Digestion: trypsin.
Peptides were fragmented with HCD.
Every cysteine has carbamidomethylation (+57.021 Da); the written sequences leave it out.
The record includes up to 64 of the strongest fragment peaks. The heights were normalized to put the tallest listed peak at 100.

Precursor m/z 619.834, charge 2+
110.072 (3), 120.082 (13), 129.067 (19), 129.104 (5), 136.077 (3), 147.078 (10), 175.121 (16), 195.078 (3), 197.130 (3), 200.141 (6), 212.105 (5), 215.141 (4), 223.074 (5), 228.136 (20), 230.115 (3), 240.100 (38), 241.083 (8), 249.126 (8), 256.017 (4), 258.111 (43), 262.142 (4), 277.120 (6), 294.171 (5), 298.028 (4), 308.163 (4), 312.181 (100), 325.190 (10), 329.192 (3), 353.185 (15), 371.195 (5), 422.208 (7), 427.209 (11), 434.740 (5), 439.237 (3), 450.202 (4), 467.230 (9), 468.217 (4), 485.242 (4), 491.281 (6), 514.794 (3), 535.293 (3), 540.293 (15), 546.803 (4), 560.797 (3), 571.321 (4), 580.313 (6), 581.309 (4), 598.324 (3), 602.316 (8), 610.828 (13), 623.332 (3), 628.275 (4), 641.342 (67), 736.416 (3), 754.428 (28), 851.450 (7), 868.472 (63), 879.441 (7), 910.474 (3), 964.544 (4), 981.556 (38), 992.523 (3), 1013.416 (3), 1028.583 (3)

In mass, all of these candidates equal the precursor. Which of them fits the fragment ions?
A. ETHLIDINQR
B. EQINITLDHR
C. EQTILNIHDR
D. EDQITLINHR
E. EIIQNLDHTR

B.

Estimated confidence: very high, 99%
Interpreted peaks:
  110.072 H immonium
  175.121 y1
  197.130 int IT-H2O
  200.141 int IN-CO
  215.141 int IT
  228.136 int IN
  230.115 a2
  240.100 b2-H2O
  241.083 b2-NH3
  258.111 b2
  294.171 y2-H2O
  312.181 y2
  353.185 b3-H2O
  371.195 b3
  427.209 y3
  434.740 y7 2+
  467.230 b4-H2O
  468.217 b4-NH3
  485.242 b4
  491.281 y8 2+
  540.293 y4
  546.803 y9-NH3 2+
  580.313 b5-H2O
  598.324 b5
  610.828 precursor-H2O 2+
  623.332 y5-H2O
  641.342 y5
  736.416 y6-H2O
  754.428 y6
  851.450 y7-NH3
  868.472 y7
  981.556 y8